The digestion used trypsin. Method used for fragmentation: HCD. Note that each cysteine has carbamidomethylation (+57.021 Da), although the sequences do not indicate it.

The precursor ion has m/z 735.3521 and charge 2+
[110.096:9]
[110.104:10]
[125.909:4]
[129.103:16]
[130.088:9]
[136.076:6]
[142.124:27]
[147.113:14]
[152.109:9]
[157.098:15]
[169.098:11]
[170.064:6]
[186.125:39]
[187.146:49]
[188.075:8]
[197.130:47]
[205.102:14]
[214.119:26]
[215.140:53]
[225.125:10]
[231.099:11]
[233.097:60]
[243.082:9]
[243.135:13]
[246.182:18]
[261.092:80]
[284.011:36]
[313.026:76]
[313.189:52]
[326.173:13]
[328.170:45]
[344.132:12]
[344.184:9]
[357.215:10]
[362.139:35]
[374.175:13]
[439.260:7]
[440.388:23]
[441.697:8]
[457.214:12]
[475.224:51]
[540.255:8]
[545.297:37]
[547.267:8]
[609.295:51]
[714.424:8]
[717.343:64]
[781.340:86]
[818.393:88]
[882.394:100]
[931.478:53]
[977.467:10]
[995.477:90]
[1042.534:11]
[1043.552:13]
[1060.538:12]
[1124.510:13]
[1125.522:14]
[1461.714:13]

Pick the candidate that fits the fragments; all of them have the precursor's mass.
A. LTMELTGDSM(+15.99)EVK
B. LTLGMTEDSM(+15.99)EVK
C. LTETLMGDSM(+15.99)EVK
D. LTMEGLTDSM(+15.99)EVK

Answer: A
How many b and y ions does each candidate match? 10 for A, 4 for B, 6 for C and 7 for D.

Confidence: 99%
Assigned peaks:
ion	m/z
y1-H2O	129.103
y1-NH3	130.088
y1	147.113
a2	187.146
b2-H2O	197.130
TM-CO internal	205.102
b2	215.140
EL-H2O internal	225.125
TM internal	233.097
ME-H2O internal	243.082
EL internal	243.135
y2	246.182
ME internal	261.092
ELT-H2O internal	326.173
b3-H2O	328.170
TME-H2O internal	344.132
ELT internal	344.184
y3-H2O	357.215
TME internal	362.139
MEL internal	374.175
y8 2+	441.697
b4-H2O	457.214
b4	475.224
y5-CH4SO	545.297
y5	609.295
y7-CH4SO	717.343
y7	781.340
y8-CH4SO	818.393
y8	882.394
y9-CH4SO	931.478
y9-H2O	977.467
y9	995.477
y10	1124.510
y10 isotope	1125.522